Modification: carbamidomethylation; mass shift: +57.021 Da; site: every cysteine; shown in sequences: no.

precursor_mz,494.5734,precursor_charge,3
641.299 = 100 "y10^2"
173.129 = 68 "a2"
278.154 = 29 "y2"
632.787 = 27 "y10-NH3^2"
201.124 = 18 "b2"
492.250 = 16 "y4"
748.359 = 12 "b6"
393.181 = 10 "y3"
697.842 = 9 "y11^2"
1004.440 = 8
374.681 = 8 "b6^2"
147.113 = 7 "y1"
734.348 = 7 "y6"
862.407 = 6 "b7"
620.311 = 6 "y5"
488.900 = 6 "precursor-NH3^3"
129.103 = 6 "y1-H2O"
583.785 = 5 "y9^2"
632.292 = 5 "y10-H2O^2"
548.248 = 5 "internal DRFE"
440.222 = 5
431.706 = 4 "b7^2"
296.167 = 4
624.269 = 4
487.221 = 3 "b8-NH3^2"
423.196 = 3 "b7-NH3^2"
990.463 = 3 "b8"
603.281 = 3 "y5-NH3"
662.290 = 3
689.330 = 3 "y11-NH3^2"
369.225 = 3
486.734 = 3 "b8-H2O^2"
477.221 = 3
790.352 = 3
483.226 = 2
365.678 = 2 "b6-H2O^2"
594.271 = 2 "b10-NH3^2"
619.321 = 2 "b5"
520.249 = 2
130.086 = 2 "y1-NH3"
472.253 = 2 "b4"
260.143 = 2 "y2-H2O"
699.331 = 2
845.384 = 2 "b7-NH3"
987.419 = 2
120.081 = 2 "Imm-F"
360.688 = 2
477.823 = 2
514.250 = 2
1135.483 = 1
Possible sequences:
#1 SLDRFENQVDMK (0.99)
Modifications: none
Monoisotopic mass: 1480.6980 Da
Precursor mass error: +0.2 ppm
Matched intensity: 89%
Cleavages seen: 11 of 11
From protein: Short transient receptor potential channel 4-associated protein (TRPC4AP, Q8TEL6)
Taxon: Homo sapiens
Neutral mass: 1480.698 Da
Order taken from the database: none

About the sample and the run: Biological source: Homo sapiens. Fragmentation by HCD.